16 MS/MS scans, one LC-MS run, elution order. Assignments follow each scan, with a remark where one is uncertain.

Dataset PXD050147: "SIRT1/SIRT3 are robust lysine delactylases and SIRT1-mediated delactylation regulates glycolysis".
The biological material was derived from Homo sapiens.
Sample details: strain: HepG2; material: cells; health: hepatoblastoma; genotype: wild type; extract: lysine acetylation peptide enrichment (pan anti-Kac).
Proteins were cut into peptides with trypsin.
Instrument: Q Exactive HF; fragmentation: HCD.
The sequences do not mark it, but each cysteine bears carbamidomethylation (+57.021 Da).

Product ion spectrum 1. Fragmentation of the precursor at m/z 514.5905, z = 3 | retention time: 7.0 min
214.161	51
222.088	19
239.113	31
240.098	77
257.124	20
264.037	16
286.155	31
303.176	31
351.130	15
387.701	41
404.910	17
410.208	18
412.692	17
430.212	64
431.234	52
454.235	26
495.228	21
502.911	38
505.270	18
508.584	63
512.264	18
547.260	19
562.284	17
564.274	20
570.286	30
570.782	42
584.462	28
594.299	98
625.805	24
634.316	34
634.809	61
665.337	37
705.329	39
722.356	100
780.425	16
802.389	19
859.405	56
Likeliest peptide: QQQQK(ac)HQYQQR (very strong)
Chemical formula: C64H100N24O21
Precursor mass error: +0.1 ppm
Explained intensity: 63%
Bonds covered: 6 of 10
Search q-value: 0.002
Organism: Homo sapiens
Peak labels: 239.11 b2-H2O, 240.10 b2-NH3, 257.12 b2, 303.18 y2, 430.21 y6++, 431.23 y3, 495.23 b4-H2O, 508.58 precursor-H2O+++, 547.26 b8-H2O++, 570.78 y8-NH3++, 594.30 y4, 634.81 y9-NH3++, 665.34 b5-H2O, 705.33 y5-NH3, 722.36 y5, 802.39 b6-H2O, 859.41 y6

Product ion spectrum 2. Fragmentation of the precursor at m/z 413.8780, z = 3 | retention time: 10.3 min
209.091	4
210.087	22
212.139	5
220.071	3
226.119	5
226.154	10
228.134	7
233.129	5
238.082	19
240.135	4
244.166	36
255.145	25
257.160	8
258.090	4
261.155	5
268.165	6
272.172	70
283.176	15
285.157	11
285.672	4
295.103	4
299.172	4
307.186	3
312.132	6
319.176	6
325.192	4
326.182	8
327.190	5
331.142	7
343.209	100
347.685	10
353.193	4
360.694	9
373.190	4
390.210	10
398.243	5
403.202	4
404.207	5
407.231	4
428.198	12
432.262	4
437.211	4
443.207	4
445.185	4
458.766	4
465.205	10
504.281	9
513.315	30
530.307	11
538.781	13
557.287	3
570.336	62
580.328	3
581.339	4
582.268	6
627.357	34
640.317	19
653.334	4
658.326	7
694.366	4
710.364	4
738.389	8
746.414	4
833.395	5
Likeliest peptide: YCK(ac)NKPYPK (weak); or YCKNK(ac)PYPK (very weak)
Peak labels, taking the likeliest candidate: 226.15 y2-H2O, 244.17 y2, 407.23 y3, 458.77 y7++, 504.28 y4, 538.78 y8++, 746.41 y6, 833.40 b6

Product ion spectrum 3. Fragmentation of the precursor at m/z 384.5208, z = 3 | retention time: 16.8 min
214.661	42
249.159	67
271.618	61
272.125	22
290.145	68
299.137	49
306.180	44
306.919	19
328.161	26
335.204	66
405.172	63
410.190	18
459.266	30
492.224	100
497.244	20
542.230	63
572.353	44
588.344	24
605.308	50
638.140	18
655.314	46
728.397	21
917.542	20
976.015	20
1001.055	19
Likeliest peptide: K(ac)YYLHDDR (very strong)
Chemical formula: C52H74N14O16
Precursor mass error: -0.1 ppm
Explained intensity: 36%
Bonds covered: 4 of 7
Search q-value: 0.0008
Organism: Homo sapiens
Peak labels: 271.62 y4++, 290.15 y2, 306.18 a2, 328.16 y5++, 405.17 y3, 542.23 y4, 655.31 y5

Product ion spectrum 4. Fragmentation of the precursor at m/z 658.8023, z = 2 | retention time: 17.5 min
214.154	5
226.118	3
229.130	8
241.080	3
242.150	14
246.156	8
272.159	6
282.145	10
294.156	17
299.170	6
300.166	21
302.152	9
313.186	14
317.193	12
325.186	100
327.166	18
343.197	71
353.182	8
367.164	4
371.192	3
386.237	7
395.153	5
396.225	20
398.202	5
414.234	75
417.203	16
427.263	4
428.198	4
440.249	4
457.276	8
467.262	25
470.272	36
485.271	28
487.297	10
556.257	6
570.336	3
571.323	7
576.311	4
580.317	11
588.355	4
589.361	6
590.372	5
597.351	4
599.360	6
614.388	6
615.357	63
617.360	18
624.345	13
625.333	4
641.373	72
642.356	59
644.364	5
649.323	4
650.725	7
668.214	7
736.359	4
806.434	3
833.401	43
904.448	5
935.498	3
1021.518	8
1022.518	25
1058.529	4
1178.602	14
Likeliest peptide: EEGPAPCK(ac)QMK (weak); or EEGPAPCKQMK(ac) (weak)
Organism: Homo sapiens
Peak labels, taking the likeliest candidate: 241.08 b2-H2O, 395.15 b4-H2O, 417.20 y6++, 576.31 y4, 736.36 y5, 833.40 y6, 904.45 y7, 1058.53 y9

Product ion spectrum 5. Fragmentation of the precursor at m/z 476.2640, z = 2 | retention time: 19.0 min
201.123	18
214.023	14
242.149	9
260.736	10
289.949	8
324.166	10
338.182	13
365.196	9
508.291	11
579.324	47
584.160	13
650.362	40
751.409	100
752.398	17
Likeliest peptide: SITAAK(ac)YR (strong)
Chemical formula: C42H70N12O13
Precursor mass error: -5.3 ppm
Explained intensity: 75%
Bonds covered: 5 of 7
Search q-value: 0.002
Organism: Homo sapiens
Peak labels: 201.12 b2, 242.15 internal-AK(ac), 338.18 y2, 508.29 y3, 579.32 y4, 650.36 y5, 751.41 y6

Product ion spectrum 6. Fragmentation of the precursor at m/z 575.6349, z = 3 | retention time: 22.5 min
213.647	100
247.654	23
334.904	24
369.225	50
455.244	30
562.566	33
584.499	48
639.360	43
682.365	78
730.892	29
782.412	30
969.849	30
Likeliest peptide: YTPPPHHIGK(ac)GEPRP (strong)
Chemical formula: C79H117N23O21
Precursor mass error: +2.0 ppm
Explained intensity: 42%
Bonds covered: 4 of 14
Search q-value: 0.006
Organism: Homo sapiens
Peak labels: 369.23 y3, 455.24 y12+++, 682.37 y12++, 730.89 y13++, 782.41 y7

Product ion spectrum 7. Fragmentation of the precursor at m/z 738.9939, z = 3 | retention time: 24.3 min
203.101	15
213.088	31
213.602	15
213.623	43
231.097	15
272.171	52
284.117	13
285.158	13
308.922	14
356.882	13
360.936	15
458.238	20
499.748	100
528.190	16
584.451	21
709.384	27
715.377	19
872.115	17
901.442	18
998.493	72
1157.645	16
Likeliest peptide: TETQAEDTEPDPGESK(ac)GEPR (strong)
Chemical formula: C89H139N25O41
Precursor mass error: +1.7 ppm
Explained intensity: 61%
Bonds covered: 6 of 19
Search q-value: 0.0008
Organism: Homo sapiens
Peak labels: 203.10 a2, 213.09 b2-H2O, 231.10 b2, 272.17 y2, 458.24 y4, 499.75 y9++, 715.38 y6, 901.44 y8, 998.49 y9

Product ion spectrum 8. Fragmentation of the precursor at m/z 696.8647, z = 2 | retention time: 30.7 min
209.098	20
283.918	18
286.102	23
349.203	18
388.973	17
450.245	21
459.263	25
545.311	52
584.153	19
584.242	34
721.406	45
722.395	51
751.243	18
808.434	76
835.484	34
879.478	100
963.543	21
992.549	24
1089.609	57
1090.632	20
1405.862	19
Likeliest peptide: TSDPLASK(ac)TTTTK (very strong)
Chemical formula: C58H101N15O24
Precursor mass error: +0.3 ppm
Explained intensity: 58%
Bonds covered: 7 of 12
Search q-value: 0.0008
Organism: Homo sapiens
Peak labels: 286.10 b3-H2O, 349.20 y3, 450.25 y4, 545.31 y10++, 721.41 y6, 808.43 y7, 879.48 y8, 992.55 y9, 1089.61 y10

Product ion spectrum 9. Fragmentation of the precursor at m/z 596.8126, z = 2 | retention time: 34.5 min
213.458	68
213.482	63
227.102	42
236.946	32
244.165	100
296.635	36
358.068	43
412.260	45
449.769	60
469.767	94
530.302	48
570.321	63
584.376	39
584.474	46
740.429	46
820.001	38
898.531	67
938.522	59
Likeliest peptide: (ac)-PEPSK(ac)SAPAPK (strong)
Chemical formula: C53H85N13O18
Precursor mass error: -2.4 ppm
Explained intensity: 26%
Bonds covered: 4 of 10
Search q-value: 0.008
Peak labels: 244.17 y2, 412.26 y4, 570.32 y6, 740.43 y7

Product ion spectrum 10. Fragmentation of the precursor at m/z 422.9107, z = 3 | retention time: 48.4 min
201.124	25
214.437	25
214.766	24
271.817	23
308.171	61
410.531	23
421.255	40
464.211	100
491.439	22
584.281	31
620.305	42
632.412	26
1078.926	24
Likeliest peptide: K(ac)HLLIGVSSDR (strong)
Chemical formula: C55H95N17O17
Precursor mass error: +0.9 ppm
Explained intensity: 52%
Bonds covered: 4 of 10
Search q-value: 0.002
Organism: Homo sapiens
Peak labels: 308.17 b2, 421.26 b3, 464.21 y4, 620.31 y6

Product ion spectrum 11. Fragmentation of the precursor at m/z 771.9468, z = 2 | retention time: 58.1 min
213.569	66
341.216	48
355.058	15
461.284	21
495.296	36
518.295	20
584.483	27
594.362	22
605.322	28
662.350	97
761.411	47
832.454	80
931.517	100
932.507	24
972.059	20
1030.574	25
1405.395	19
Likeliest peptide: VLQATVVAVGSGSK(ac)GK (strong)
Chemical formula: C67H119N19O22
Precursor mass error: +0.9 ppm
Explained intensity: 72%
Bonds covered: 8 of 15
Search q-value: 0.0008
Organism: Homo sapiens
Peak labels: 341.22 b3, 495.30 b5-H2O, 518.30 y5, 594.36 b6-H2O, 605.32 y6, 662.35 y7, 761.41 y8, 832.45 y9, 931.52 y10, 1030.57 y11

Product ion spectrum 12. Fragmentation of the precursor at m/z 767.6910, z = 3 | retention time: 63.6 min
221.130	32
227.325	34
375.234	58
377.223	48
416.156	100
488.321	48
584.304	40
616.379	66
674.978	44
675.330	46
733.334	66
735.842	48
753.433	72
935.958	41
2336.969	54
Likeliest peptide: DYHFK(ac)VDNDENEHQLSLR (strong)
Chemical formula: C99H145N29O35
Precursor mass error: +2.3 ppm
Explained intensity: 57%
Bonds covered: 6 of 17
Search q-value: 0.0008
Organism: Homo sapiens
Peak labels: 375.23 y3, 377.22 y6++, 416.16 b3, 488.32 y4, 616.38 y5, 733.33 b5, 753.43 y6

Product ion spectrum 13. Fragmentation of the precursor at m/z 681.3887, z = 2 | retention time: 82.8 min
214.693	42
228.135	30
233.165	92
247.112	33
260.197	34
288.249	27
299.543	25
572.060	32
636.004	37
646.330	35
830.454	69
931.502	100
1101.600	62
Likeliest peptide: LFK(ac)TALQEEIK (very strong)
Chemical formula: C63H104N14O19
Precursor mass error: +1.9 ppm
Explained intensity: 63%
Bonds covered: 5 of 10
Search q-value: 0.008
Peak labels: 233.17 a2, 260.20 y2, 646.33 y5, 830.45 y7, 931.50 y8, 1101.60 y9

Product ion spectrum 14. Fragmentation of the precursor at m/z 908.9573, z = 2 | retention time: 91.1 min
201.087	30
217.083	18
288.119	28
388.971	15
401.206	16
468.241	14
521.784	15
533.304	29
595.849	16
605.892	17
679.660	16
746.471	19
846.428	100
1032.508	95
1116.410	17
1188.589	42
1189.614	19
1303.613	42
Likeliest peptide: AEVTLDGVWPTDK(ac)TSR (strong)
Chemical formula: C79H125N21O28
Precursor mass error: -0.1 ppm
Explained intensity: 68%
Bonds covered: 7 of 15
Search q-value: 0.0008
Organism: Homo sapiens
Peak labels: 201.09 b2, 217.08 internal-TD, 401.21 b4, 533.30 y4, 846.43 y7, 1032.51 y8, 1188.59 y10, 1303.61 y11

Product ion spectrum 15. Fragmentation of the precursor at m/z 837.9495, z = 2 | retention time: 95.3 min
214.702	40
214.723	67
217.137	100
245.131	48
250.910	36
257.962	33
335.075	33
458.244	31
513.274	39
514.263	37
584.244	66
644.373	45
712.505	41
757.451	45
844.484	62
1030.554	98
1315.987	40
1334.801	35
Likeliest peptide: MLETK(ac)WSLLQQQK (strong)
Chemical formula: C75H123N19O22S
Precursor mass error: +2.0 ppm
Explained intensity: 53%
Bonds covered: 5 of 12
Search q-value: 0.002
Organism: Homo sapiens
Peak labels: 217.14 a2, 245.13 b2, 513.27 y4-H2O, 514.26 y4-NH3, 644.37 y5, 757.45 y6, 844.48 y7, 1030.55 y8

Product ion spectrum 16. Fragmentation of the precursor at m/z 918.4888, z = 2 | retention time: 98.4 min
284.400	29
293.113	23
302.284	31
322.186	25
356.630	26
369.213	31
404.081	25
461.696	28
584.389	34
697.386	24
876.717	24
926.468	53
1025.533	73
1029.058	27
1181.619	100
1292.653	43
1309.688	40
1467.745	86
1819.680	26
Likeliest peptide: TPK(ac)GTQGVVTNFEIFR (strong)
Chemical formula: C83H130N22O25
Precursor mass error: +2.9 ppm
Explained intensity: 60%
Bonds covered: 6 of 15
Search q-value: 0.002
Organism: Homo sapiens
Peak labels: 322.19 y2, 369.21 b3, 926.47 y7, 1025.53 y8, 1181.62 y10, 1292.65 y11-NH3, 1309.69 y11, 1467.75 y13